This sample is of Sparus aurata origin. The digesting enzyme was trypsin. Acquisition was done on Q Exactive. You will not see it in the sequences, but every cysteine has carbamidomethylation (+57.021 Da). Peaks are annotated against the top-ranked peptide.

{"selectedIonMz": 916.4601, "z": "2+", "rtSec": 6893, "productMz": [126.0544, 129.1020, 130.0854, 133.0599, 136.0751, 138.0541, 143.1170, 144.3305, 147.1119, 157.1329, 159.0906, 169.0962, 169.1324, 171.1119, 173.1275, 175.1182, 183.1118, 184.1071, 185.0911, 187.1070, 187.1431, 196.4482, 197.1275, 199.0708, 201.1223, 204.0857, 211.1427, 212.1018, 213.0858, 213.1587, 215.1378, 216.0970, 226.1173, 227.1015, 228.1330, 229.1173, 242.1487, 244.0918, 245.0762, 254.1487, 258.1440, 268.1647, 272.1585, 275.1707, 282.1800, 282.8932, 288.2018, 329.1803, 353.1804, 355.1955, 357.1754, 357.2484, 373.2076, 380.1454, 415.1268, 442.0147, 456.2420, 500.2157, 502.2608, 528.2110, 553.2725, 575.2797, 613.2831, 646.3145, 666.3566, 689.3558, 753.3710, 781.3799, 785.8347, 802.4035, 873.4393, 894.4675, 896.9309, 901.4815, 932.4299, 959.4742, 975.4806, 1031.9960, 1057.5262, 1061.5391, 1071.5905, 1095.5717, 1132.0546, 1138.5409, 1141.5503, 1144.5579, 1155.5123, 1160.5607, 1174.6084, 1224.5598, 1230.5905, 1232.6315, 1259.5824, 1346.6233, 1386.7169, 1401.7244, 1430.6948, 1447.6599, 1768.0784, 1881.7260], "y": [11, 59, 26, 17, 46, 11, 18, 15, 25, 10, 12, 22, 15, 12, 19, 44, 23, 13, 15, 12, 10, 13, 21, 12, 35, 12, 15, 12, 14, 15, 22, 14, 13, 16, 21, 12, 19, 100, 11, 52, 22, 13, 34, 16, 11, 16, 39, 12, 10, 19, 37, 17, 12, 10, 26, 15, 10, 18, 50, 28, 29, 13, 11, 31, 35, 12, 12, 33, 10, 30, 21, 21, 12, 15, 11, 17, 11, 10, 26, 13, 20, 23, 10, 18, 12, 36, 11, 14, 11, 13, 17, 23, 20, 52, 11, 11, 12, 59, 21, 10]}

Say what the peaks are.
[(175.12, "y1+ +R"), (553.27, "y4+ +SQY"), (666.36, "y5+ +I"), (781.38, "y6+ +D"), (894.47, "y7+ +I"), (1057.53, "y8+ +Y"), (1144.56, "y9+ +S"), (1259.58, "y10+ +D"), (1346.62, "y11+ +S"), (1447.66, "y12+ +T"), (201.12, "b2+ +LS"), (272.16, "b3+ +A"), (183.11, "b2-H2O+"), (254.15, "b3-H2O+"), (173.13, "a2+"), (329.18, "internal ISQ"), (373.21, "internal SALT"), (136.08, "imm Y")]

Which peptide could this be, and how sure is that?
LSALTSDSYIDISQYR
Confidence in the match: firm, 99%
Alternatives: nothing close

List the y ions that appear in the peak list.
y1, y4, y5, y6, y7, y8, y9, y10, y11 and y12.

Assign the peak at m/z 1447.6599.
The peak at m/z 1447.6599 is y12+: the last 12 residues (TSDSYIDISQYR), charge 1+.

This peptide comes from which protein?
Nuclear cap-binding protein subunit 2 (NCBP2, A0A671YRP7), residues 5 to 20.